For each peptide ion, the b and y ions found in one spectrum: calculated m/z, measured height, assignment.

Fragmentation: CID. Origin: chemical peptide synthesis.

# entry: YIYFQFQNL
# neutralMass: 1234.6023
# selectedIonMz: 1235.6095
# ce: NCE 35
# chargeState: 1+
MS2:
pic 374.203 / 2 = y3
pic 440.218 / 12 = b3
pic 521.272 / 12 = y4
pic 587.286 / 13 = b4
pic 649.330 / 30 = y5
pic 715.345 / 57 = b5
pic 796.399 / 44 = y6
pic 862.413 / 82 = b6
pic 959.462 / 50 = y7
pic 990.472 / 96 = b7
pic 1072.546 / 7 = y8
pic 1104.515 / 100 = b8
$$$$

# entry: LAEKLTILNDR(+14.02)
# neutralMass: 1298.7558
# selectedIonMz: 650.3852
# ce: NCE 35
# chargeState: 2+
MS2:
pic 185.128 / 2 = b2
pic 189.135 / 7 = y1
pic 278.179 / 2 = b5++
pic 304.162 / 7 = y2
pic 314.171 / 11 = b3
pic 328.703 / 4 = b6++
pic 373.214 / 3 = y6++
pic 385.245 / 2 = b7++
pic 418.204 / 17 = y3
pic 442.266 / 16 = b4
pic 493.803 / 24 = y8++
pic 498.808 / 4 = b9++
pic 531.289 / 38 = y4
pic 555.350 / 37 = b5
pic 556.322 / 7 = b10++
pic 558.325 / 25 = y9++
pic 593.843 / 26 = y10++
pic 644.373 / 29 = y5
pic 656.398 / 4 = b6
pic 745.420 / 100 = y6
pic 769.482 / 20 = b7
pic 858.504 / 90 = y7
pic 882.566 / 14 = b8
pic 986.599 / 12 = y8
pic 996.609 / 6 = b9
pic 1111.636 / 16 = b10
pic 1115.642 / 5 = y9
$$$$

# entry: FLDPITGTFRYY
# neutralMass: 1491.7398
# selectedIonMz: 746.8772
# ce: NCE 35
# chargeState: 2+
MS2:
pic 261.160 / 15 = b2
pic 345.145 / 14 = y2
pic 376.187 / 48 = b3
pic 473.239 / 5 = b4
pic 501.246 / 15 = y3
pic 559.287 / 61 = y9++
pic 574.809 / 6 = b10++
pic 586.324 / 24 = b5
pic 616.801 / 53 = y10++
pic 648.314 / 24 = y4
pic 656.340 / 38 = b11++
pic 673.343 / 2 = y11++
pic 687.371 / 26 = b6
pic 806.383 / 51 = y6
pic 845.440 / 10 = b8
pic 907.431 / 53 = y7
pic 992.509 / 8 = b9
pic 1020.515 / 6 = y8
pic 1117.568 / 100 = y9
pic 1148.610 / 20 = b10
pic 1232.595 / 43 = y10
pic 1311.673 / 2 = b11
$$$$

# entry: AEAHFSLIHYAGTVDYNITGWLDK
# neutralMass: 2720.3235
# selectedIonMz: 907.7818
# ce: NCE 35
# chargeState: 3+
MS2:
pic 262.140 / 2 = y2
pic 375.224 / 11 = y3
pic 409.183 / 45 = b4
pic 503.759 / 62 = b9++
pic 555.285 / 5 = y9++
pic 556.251 / 15 = b5
pic 561.303 / 8 = y4
pic 585.291 / 60 = b10++
pic 612.798 / 5 = y10++
pic 618.325 / 31 = y5
pic 620.809 / 80 = b11++
pic 643.283 / 8 = b6
pic 649.320 / 40 = b12++
pic 662.333 / 3 = y11++
pic 699.844 / 52 = b13++
pic 712.856 / 2 = y12++
pic 719.372 / 54 = y6
pic 741.367 / 9 = y13++
pic 749.378 / 15 = b14++
pic 756.367 / 18 = b7
pic 776.886 / 5 = y14++
pic 806.891 / 46 = b15++
pic 832.456 / 29 = y7
pic 858.417 / 15 = y15++
pic 869.452 / 48 = b8
pic 888.423 / 31 = b16++
pic 926.947 / 20 = y16++
pic 945.444 / 40 = b17++
pic 946.499 / 43 = y8
pic 983.489 / 9 = y17++
pic 1001.987 / 52 = b18++
pic 1006.510 / 23 = b9
pic 1040.031 / 6 = y18++
pic 1052.510 / 25 = b19++
pic 1081.021 / 28 = b20++
pic 1083.547 / 38 = y19++
pic 1109.563 / 54 = y9
pic 1157.081 / 46 = y20++
pic 1169.574 / 6 = b10
pic 1174.061 / 45 = b21++
pic 1224.589 / 100 = y10
pic 1225.611 / 71 = y21++
pic 1230.603 / 28 = b22++
pic 1240.611 / 9 = b11
pic 1261.129 / 9 = y22++
pic 1288.116 / 20 = b23++
pic 1297.632 / 6 = b12
pic 1323.658 / 37 = y11
pic 1325.651 / 8 = y23++
pic 1424.706 / 15 = y12
pic 1481.727 / 43 = y13
pic 1552.764 / 29 = y14
pic 1612.775 / 3 = b15
pic 1715.828 / 9 = y15
$$$$